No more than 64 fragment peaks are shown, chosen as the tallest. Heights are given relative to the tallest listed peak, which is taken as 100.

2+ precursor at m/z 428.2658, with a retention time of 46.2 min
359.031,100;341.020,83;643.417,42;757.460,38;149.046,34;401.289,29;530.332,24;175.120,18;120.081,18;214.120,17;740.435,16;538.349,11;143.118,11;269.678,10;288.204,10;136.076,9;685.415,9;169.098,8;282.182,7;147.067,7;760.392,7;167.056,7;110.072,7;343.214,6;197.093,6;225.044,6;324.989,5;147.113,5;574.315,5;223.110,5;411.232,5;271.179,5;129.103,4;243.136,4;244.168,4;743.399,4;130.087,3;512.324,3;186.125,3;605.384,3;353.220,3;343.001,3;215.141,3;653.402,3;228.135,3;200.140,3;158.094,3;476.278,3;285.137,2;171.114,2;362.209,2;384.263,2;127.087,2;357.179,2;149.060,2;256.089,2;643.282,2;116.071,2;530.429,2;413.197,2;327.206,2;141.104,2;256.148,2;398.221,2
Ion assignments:
- y1, 175.12
- y2, 288.20
- y3, 401.29
- y4, 538.35
- y4 2+, 269.68
- y5, 685.42
- y5 2+, 343.21
- b2, 171.11
- y1-NH3, 158.09
- y2-NH3, 271.18
- y3-NH3, 384.26
- a2, 143.12
- int LFH, 398.22
- imm(H), 110.07
- imm(F), 120.08
Matches:
  GLFHLLR [98%]
Mods: none; Chemical formula: C41H66N12O8; Error: +5.1 ppm; Share of listed intensity explained: 22%; Bonds covered: 5 of 6; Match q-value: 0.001; Source protein: Mitochondrial tRNA-specific 2-thiouridylase 1 (SLM3, Q12093); Protein positions: 167-173; Taxon: Saccharomyces cerevisiae; Precursor neutral mass: 854.517 Da; Stretches of unproven order: G1-L2
Probably mixed in: VNLEILR (2+), giving b2 214.12, b3 327.21, y4 530.33, y5 643.42, y6 757.46

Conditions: Species of origin: Saccharomyces cerevisiae. Sample conditions: material: mitochondria; genotype: fmp40 deletion; method: Orbitrap Exploris 480, DDA positive mode. The sample was digested using trypsin. Fragmentation technique: HCD.